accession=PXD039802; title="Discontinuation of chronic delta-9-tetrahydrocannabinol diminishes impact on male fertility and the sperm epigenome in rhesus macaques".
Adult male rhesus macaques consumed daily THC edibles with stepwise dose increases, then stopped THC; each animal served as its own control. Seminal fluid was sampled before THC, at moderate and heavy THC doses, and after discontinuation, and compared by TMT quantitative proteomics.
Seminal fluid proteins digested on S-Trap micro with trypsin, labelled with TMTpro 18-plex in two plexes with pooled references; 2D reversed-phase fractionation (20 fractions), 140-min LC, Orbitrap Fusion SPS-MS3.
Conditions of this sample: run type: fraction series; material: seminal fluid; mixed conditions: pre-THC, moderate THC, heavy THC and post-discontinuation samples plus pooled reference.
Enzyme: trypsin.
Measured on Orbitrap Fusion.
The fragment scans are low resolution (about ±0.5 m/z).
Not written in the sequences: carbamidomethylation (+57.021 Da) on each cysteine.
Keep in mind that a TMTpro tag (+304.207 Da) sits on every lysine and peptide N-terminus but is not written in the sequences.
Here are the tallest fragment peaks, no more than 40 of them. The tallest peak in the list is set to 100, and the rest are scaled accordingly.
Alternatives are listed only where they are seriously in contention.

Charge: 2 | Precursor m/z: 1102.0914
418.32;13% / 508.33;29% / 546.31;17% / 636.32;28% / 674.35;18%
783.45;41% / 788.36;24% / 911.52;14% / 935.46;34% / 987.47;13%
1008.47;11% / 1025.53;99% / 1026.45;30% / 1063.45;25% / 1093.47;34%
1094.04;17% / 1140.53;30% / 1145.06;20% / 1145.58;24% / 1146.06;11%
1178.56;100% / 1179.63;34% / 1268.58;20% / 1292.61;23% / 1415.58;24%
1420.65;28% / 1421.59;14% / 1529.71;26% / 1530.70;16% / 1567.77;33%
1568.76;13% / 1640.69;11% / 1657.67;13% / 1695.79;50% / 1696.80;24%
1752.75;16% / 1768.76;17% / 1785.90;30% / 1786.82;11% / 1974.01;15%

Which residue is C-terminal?
That is lysine (K).

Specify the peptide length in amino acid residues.
Residue count: 13.

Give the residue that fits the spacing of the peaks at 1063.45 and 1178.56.
Here the gap is 115.11, a match for aspartate (D) with its residue mass of 115.03.

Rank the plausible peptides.
1. LQQNFQDNQFQGK	99%

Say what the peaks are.
1178.56 (b7), 1025.53 (y6), 1695.79 (b11), 783.45 (y4), 1179.63 (b7 13C), 935.46 (b5), 1567.77 (b10), 1785.90 (y12), 1140.53 (y7), 1026.45 (y6 13C), 508.33 (y2), 636.32 (y3), 1420.65 (b9), 1529.71 (y10), 1063.45 (b6), 1696.80 (b11 13C), 788.36 (b4), 1415.58 (y9), 1292.61 (b8), 1268.58 (y8), 674.35 (b3), 1094.04 (precursor-NH3²⁺), 546.31 (b2), 1768.76 (y12-NH3), 1752.75 (b12), 1530.70 (y10 13C), 1421.59 (b9 13C), 911.52 (y5), 418.32 (b1), 1657.67 (y11), 1568.76 (b10 13C), 1786.82 (y12 13C), 1008.47 (y6-NH3), 1640.69 (y11-NH3)

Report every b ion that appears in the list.
b1, b2, b3, b4, b5, b6, b7, b8, b9, b10, b11 and b12.

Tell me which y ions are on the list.
y2, y3, y4, y5, y6, y7, y8, y9, y10, y11 and y12.

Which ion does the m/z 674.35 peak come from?
The ion at m/z 674.35 is b3, corresponding to the first 3 residues (LQQ), charge 1+.